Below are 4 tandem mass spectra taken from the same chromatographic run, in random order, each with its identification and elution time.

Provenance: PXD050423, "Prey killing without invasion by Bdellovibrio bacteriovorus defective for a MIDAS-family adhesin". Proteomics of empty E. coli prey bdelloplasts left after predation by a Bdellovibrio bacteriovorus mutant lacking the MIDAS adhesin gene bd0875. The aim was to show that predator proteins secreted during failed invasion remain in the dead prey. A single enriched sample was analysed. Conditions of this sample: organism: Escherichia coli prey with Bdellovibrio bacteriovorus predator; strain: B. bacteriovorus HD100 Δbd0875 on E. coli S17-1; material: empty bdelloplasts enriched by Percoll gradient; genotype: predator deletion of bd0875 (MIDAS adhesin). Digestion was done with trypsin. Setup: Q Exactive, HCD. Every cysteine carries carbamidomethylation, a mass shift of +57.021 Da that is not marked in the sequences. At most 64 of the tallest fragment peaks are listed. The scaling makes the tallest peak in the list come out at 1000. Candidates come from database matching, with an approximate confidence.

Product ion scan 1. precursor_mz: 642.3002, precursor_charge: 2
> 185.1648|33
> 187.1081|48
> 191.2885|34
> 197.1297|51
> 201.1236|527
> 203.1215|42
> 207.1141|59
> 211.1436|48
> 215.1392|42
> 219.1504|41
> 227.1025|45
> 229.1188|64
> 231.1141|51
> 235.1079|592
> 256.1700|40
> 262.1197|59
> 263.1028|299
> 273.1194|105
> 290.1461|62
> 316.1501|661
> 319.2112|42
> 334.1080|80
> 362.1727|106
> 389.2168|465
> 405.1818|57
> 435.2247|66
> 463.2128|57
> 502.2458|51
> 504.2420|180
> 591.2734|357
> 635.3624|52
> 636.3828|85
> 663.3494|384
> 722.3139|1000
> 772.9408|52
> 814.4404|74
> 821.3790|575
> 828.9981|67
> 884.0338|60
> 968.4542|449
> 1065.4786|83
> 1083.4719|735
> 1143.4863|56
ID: SIDFVMSDVDR
Chance of being right: 99%
Assignments: 201.1236 (b2) | 203.1215 (internal VM-CO) | 229.1188 (internal ID) | 231.1141 (internal VM) | 235.1079 (internal DF-CO) | 263.1028 (internal DF) | 273.1194 (y2-NH3) | 290.1461 (y2) | 316.1501 (b3) | 334.1080 (internal MSD) | 362.1727 (internal DFV) | 389.2168 (y3) | 504.2420 (y4) | 591.2734 (y5) | 722.3139 (y6) | 821.3790 (y7) | 968.4542 (y8) | 1083.4719 (y9)
Elution time: 51.1 minutes

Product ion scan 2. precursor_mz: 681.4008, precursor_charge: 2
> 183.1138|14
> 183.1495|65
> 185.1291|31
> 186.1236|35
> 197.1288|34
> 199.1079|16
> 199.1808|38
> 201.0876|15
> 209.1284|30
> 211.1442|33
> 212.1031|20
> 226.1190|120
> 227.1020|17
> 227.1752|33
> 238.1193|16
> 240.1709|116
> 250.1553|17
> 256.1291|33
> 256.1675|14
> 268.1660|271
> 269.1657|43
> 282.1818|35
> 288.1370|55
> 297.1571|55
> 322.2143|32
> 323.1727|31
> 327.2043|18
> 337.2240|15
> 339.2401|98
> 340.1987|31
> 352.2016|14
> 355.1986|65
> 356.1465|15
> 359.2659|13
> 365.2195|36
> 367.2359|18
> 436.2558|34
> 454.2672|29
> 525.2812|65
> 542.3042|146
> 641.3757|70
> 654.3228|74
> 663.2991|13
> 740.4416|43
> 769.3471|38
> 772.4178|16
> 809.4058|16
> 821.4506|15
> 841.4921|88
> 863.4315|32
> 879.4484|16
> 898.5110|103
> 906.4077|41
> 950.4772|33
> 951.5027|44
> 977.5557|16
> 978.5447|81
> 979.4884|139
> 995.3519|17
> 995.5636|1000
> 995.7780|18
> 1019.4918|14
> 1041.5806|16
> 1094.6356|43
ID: GPIVPGTVVPNGVR
Chance of being right: 99%
Assignments: 183.1495 (internal PI-CO) | 197.1288 (internal VP) | 211.1442 (internal PI) | 212.1031 (internal PN) | 238.1193 (internal PGT-H2O) | 240.1709 (a3) | 250.1553 (b3-H2O) | 256.1291 (internal PGT) | 268.1660 (b3) | 339.2401 (a4) | 355.1986 (internal VPGT) | 367.2359 (b4) | 454.2672 (internal PGTVV) | 525.2812 (y5-NH3) | 542.3042 (y5) | 641.3757 (y6) | 740.4416 (y7) | 841.4921 (y8) | 898.5110 (y9) | 977.5557 (y10-H2O) | 978.5447 (y10-NH3) | 995.5636 (y10) | 1094.6356 (y11)
Elution time: 34.7 minutes

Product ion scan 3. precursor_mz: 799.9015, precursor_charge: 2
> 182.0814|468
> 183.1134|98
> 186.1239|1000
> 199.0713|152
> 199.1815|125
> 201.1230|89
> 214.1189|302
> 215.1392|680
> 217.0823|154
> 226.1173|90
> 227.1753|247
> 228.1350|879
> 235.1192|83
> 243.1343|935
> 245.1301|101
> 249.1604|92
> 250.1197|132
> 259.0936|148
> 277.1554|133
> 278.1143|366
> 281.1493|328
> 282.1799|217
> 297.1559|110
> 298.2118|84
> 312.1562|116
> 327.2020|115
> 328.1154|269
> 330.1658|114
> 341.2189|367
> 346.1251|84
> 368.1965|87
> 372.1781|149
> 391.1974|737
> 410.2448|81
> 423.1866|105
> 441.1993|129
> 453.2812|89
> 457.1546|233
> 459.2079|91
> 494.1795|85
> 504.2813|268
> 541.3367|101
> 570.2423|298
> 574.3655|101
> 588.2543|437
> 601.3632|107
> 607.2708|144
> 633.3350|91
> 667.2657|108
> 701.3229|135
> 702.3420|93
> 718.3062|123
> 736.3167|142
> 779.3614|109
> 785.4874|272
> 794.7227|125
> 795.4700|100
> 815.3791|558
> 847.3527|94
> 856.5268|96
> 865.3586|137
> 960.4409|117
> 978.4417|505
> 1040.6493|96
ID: IEESEINYLLNVY
Chance of being right: 99%
Assignments: 182.0814 (y1) | 215.1392 (a2) | 243.1343 (b2) | 281.1493 (y2) | 312.1562 (internal SEI-H2O) | 327.2020 (internal LNV) | 328.1154 (internal EES-H2O) | 330.1658 (internal SEI) | 341.2189 (internal LLN) | 346.1251 (internal EES) | 372.1781 (b3) | 391.1974 (internal INY) | 441.1993 (b4-H2O) | 459.2079 (b4) | 504.2813 (internal INYL) | 570.2423 (b5-H2O) | 588.2543 (b5) | 815.3791 (b7) | 960.4409 (b8-H2O) | 978.4417 (b8)
Elution time: 119.8 minutes

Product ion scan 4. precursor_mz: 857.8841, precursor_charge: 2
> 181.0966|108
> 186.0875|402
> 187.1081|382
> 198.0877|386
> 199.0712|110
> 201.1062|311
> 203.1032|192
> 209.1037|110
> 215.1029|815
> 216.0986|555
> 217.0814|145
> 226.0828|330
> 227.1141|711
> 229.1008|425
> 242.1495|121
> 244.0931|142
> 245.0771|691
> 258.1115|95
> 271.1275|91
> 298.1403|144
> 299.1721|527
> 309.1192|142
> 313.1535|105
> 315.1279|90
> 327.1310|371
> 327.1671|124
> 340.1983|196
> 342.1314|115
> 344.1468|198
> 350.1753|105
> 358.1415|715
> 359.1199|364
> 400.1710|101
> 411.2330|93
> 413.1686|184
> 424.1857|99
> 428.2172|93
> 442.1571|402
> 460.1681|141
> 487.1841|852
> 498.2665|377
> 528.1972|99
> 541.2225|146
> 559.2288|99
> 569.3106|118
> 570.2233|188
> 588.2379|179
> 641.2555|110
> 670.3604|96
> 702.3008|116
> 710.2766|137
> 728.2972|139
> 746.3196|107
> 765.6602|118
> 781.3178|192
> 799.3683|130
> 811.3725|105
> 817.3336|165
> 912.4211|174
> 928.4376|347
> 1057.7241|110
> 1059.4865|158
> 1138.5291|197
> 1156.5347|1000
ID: VDENTPMEETASALAH
Chance of being right: 99%
Assignments: 187.1081 (a2) | 209.1037 (y2-H2O) | 215.1029 (b2) | 227.1141 (y2) | 313.1535 (internal NTP) | 340.1983 (y3) | 344.1468 (b3) | 358.1415 (internal PME) | 359.1199 (internal DEN) | 411.2330 (y4) | 460.1681 (internal DENT) | 487.1841 (internal PMEE) | 498.2665 (y5) | 541.2225 (b5-H2O) | 559.2288 (b5) | 569.3106 (y6) | 588.2379 (internal PMEET) | 670.3604 (y7) | 928.4376 (y9) | 1059.4865 (y10) | 1138.5291 (y11-H2O) | 1156.5347 (y11)
Elution time: 42.0 minutes